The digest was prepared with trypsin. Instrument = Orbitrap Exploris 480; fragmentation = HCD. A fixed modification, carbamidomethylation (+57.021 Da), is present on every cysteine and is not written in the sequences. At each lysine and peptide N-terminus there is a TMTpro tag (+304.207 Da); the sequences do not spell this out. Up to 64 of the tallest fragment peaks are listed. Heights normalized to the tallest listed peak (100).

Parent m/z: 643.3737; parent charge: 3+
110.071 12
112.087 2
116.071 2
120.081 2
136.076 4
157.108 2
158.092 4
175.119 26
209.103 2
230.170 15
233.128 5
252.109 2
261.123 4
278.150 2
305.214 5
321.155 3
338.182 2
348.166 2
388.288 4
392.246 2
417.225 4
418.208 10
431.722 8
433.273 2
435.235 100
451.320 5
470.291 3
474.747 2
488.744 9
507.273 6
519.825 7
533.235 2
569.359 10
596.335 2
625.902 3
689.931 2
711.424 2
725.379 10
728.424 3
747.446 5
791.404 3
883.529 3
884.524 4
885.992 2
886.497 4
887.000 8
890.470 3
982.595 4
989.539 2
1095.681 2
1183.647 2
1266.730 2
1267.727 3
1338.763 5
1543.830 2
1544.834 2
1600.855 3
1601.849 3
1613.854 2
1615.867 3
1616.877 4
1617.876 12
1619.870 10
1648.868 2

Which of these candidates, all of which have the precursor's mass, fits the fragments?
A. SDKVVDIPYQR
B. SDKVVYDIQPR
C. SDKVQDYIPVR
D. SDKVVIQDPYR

Candidate D: SDKVVIQDPYR.

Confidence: 99%
Fragment annotation:
- 112.087: immonium R-NH3
- 136.076: immonium Y
- 157.108: y1-H2O
- 158.092: y1-NH3
- 175.119: y1
- 233.128: PY-CO internal
- 261.123: PY internal
- 305.214: tag ion
- 321.155: y2-NH3
- 338.182: y2
- 392.246: b1
- 417.225: y3-H2O
- 418.208: y3-NH3
- 435.235: y3
- 470.291: b3(2+)
- 507.273: b2
- 519.825: b4(2+)
- 533.235: y4-NH3
- 569.359: b5(2+)
- 625.902: b6(2+)
- 689.931: b7(2+)
- 711.424: y9(2+)
- 747.446: b8(2+)
- 791.404: y6
- 890.470: y7
- 989.539: y8